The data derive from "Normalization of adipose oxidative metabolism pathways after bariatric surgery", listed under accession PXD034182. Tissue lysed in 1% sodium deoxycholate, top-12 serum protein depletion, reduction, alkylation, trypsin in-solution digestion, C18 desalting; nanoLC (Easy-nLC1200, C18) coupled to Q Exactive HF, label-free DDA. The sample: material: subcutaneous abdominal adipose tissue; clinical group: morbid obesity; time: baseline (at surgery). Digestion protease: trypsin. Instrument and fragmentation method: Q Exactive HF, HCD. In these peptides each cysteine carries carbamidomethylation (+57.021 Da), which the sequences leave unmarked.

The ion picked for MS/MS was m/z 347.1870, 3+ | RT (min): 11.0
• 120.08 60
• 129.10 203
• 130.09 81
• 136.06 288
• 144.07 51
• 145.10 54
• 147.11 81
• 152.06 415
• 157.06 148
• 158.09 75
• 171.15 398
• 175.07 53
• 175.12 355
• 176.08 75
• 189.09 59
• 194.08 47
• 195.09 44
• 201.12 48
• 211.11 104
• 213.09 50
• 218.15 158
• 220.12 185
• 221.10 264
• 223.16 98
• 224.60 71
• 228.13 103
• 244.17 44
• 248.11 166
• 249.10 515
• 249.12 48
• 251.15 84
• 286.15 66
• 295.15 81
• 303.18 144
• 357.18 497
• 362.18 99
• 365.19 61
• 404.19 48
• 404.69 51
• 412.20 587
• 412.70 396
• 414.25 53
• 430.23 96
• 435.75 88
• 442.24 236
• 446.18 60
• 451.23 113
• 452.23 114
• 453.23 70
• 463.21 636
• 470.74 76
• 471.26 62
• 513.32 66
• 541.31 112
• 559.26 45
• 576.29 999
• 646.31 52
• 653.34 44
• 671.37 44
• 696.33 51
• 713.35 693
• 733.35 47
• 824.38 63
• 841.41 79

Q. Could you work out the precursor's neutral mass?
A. Evaluating 3 × (m/z − 1.00728) gives 1038.539 Da.

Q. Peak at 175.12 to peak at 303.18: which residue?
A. Peak-to-peak difference 128.06; matches glutamine (Q), residue mass 128.06.

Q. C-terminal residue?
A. Arginine (R).

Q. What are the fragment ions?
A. 175.12: y1, 303.18: y2, 463.21: y3, 576.29: y4, 713.35: y5, 357.18: y5(2+), 841.41: y6, 470.74: y7(2+), 158.09: y1-17, 286.15: y2-17, 446.18: y3-17, 559.26: y4-17, 696.33: y5-17, 824.38: y6-17, 412.70: y6-17(2+), 171.15: a2, 223.16: internal-HL-28, 228.13: internal-VQ, 251.15: internal-HL, 365.19: internal-VQH

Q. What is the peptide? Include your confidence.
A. VVQHLCQR, 99%

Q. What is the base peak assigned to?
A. m/z 576.29 is due to y4, that is, the last 4 residues (LCQR), charge 1+.

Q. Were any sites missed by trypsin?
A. No site was missed.